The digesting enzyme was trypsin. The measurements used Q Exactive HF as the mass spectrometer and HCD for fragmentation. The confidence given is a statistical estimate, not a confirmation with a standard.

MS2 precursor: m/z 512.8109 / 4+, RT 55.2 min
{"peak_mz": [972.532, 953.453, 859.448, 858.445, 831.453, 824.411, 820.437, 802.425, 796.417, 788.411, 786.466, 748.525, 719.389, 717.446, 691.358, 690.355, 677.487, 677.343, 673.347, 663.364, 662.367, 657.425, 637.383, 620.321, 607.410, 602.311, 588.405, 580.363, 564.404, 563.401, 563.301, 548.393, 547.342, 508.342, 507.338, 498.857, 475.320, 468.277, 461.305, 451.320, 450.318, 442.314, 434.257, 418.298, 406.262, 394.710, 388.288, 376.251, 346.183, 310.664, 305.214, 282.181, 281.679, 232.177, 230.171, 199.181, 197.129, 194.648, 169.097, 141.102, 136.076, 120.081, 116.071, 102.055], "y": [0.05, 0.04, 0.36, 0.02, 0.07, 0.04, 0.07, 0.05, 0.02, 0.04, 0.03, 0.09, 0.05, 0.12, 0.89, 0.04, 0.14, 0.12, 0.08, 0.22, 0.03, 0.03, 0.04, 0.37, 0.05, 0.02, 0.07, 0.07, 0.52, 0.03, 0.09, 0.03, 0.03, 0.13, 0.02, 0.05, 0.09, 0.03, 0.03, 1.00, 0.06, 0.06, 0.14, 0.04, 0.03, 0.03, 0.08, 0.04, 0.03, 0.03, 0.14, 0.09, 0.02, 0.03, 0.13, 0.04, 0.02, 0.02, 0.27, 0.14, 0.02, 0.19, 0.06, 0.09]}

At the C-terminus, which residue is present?
Residue: lysine (K).

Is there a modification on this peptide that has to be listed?
Yes; a TMTpro tag on the N-terminus, a TMTpro tag on K9 and a TMTpro tag on K10.

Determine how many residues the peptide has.
10 residues in total.

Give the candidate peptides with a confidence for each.
(tmtpro)-EEGGFEVIK(tmtpro)K(tmtpro)
ID confidence: very high, 99%

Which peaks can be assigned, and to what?
mz,ion
102.055,E immonium
120.081,F immonium
305.214,cleaved tag
406.262,a(1)
434.257,b(1)
442.314,y(2)++
451.320,y(1)
498.857,y(3)++
548.393,y(4)++
563.301,b(2)
602.311,b(3)-H2O
620.321,b(3)
677.343,b(4)
796.417,a(5)
824.411,b(5)
953.453,b(6)
Another precursor seems to contribute: (tmtpro)-EEGAPALLK(tmtpro) (3+), giving y(2) 564.404, y(3) 677.487, b(4) 691.358, y(4) 748.525, b(5) 788.411, b(6) 859.448, b(7) 972.532